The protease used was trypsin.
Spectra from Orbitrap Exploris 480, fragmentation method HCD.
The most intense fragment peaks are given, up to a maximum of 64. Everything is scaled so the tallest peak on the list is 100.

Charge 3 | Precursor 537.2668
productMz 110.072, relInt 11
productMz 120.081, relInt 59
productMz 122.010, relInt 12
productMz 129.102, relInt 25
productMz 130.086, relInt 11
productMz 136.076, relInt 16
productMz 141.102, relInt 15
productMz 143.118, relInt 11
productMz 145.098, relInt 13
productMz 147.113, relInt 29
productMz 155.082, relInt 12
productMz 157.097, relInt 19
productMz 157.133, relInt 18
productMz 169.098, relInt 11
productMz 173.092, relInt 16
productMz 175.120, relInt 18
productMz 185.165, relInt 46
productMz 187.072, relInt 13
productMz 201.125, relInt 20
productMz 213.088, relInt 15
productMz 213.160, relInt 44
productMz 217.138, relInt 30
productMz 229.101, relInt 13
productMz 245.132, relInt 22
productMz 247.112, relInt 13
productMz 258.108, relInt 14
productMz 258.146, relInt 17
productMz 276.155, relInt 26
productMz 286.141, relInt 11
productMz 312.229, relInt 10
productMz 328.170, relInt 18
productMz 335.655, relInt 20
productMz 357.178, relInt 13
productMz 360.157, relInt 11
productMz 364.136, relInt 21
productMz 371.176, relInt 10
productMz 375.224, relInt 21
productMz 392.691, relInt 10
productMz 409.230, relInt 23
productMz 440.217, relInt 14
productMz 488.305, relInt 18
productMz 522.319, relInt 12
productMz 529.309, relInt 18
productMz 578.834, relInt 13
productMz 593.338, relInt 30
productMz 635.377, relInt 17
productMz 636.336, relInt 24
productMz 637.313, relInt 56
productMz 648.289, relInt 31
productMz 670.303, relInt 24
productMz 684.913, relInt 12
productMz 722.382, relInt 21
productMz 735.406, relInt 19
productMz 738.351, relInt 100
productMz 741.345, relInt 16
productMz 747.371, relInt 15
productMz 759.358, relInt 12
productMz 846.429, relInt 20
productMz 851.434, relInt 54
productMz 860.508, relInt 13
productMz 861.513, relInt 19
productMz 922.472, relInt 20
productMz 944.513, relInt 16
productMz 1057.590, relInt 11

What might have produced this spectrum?
#1 VGEATETALTC(mmts)LVEK (near certain, 99%)

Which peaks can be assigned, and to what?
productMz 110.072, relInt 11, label unassigned
productMz 120.081, relInt 59, label unassigned
productMz 122.010, relInt 12, label unassigned
productMz 129.102, relInt 25, label a2
productMz 130.086, relInt 11, label y1-NH3
productMz 136.076, relInt 16, label unassigned
productMz 141.102, relInt 15, label unassigned
productMz 143.118, relInt 11, label unassigned
productMz 145.098, relInt 13, label unassigned
productMz 147.113, relInt 29, label y1
productMz 155.082, relInt 12, label unassigned
productMz 157.097, relInt 19, label b2
productMz 157.133, relInt 18, label unassigned
productMz 169.098, relInt 11, label unassigned
productMz 173.092, relInt 16, label unassigned
productMz 175.120, relInt 18, label unassigned
productMz 185.165, relInt 46, label unassigned
productMz 187.072, relInt 13, label unassigned
productMz 201.125, relInt 20, label unassigned
productMz 213.088, relInt 15, label unassigned
productMz 213.160, relInt 44, label unassigned
productMz 217.138, relInt 30, label unassigned
productMz 229.101, relInt 13, label unassigned
productMz 245.132, relInt 22, label unassigned
productMz 247.112, relInt 13, label unassigned
productMz 258.108, relInt 14, label int GEA
productMz 258.146, relInt 17, label a3
productMz 276.155, relInt 26, label y2
productMz 286.141, relInt 11, label b3
productMz 312.229, relInt 10, label unassigned
productMz 328.170, relInt 18, label unassigned
productMz 335.655, relInt 20, label unassigned
productMz 357.178, relInt 13, label b4
productMz 360.157, relInt 11, label unassigned
productMz 364.136, relInt 21, label int LTC(mmts)
productMz 371.176, relInt 10, label unassigned
productMz 375.224, relInt 21, label y3
productMz 392.691, relInt 10, label unassigned
productMz 409.230, relInt 23, label unassigned
productMz 440.217, relInt 14, label b5-H2O
productMz 488.305, relInt 18, label y4
productMz 522.319, relInt 12, label unassigned
productMz 529.309, relInt 18, label unassigned
productMz 578.834, relInt 13, label unassigned
productMz 593.338, relInt 30, label unassigned
productMz 635.377, relInt 17, label unassigned
productMz 636.336, relInt 24, label unassigned
productMz 637.313, relInt 56, label y5
productMz 648.289, relInt 31, label unassigned
productMz 670.303, relInt 24, label b7-H2O
productMz 684.913, relInt 12, label unassigned
productMz 722.382, relInt 21, label unassigned
productMz 735.406, relInt 19, label unassigned
productMz 738.351, relInt 100, label y6
productMz 741.345, relInt 16, label b8-H2O
productMz 747.371, relInt 15, label unassigned
productMz 759.358, relInt 12, label b8
productMz 846.429, relInt 20, label unassigned
productMz 851.434, relInt 54, label y7
productMz 860.508, relInt 13, label unassigned
productMz 861.513, relInt 19, label unassigned
productMz 922.472, relInt 20, label y8
productMz 944.513, relInt 16, label unassigned
productMz 1057.590, relInt 11, label unassigned

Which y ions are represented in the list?
y1, y2, y3, y4, y5, y6, y7 and y8.

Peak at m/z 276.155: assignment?
At m/z 276.155: y2, corresponding to the last 2 residues (EK), charge 1+.